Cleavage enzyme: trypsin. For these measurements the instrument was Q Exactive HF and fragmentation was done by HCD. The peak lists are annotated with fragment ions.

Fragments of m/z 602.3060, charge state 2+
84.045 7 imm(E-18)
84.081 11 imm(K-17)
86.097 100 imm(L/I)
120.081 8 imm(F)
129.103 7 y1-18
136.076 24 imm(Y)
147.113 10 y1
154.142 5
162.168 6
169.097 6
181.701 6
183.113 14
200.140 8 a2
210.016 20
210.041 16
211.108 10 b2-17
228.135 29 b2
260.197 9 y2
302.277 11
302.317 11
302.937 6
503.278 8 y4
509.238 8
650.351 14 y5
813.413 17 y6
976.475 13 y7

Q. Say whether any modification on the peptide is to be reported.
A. No.

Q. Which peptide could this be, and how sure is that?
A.
1) LNYYFNELK | confident, 99%

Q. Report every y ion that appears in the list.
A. y1, y2, y4, y5, y6 and y7.

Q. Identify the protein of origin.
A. protein disulfide-isomerase (G6F51_007388, A0A9P7CA06, Rhizopus oryzae), residues 45 to 53 (not unique: other genes encoding it, 1).